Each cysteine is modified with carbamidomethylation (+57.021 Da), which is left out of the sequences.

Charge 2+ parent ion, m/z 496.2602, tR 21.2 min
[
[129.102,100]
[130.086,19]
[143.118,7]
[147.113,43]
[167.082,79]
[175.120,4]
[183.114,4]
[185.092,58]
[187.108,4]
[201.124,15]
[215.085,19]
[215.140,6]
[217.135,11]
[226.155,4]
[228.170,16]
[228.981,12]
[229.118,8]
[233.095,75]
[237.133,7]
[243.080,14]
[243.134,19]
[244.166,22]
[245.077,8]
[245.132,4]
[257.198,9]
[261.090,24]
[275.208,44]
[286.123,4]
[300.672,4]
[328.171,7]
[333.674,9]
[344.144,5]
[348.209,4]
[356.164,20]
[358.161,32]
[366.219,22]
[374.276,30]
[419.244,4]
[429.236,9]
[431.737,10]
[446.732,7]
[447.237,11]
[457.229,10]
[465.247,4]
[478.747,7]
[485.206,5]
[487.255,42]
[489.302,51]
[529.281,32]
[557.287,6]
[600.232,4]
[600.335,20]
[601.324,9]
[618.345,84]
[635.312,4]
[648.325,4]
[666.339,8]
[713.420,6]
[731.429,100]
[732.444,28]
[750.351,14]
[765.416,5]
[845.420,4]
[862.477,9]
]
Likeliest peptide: EMLEDVKK
Confidence: very strong
Other possibilities: n/a
Monoisotopic mass: 990.5056 Da | Matched intensity: 67% | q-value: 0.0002 | Observed mass: 990.506 Da | Order not fixed by the main ion series: none
Peak annotations: 129.102: y1-H2O; 731.429: y6; 618.345: y5; 233.095: a2; 489.302: y4; 275.208: y2; 147.113: y1; 487.255: parent-H2O^2+; 358.161: internal LED; 374.276: y3; 261.090: b2; 366.219: y6^2+; 600.335: y5-H2O; 356.164: b3-H2O; 130.086: y1-NH3; 243.134: internal LE; 228.170: internal VK; 243.080: b2-H2O; 217.135: internal ML-CO; 431.737: y7^2+; 457.229: internal LEDV; 601.324: y5-NH3; 862.477: y7; 257.198: y2-H2O; 245.077: internal ED; 713.420: y6-H2O; 215.140: internal LE-CO; 344.144: internal EDV; 485.206: b4-H2O; 600.232: b5-H2O; 245.132: internal ML; 300.672: y5-H2O^2+

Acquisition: Experimental condition: organism: Metallosphaera javensis; material: whole cells; treatment: none (host monoculture). The peptides result from digestion with trypsin. Fragmentation was carried out by HCD, with Orbitrap Exploris 480 as the instrument.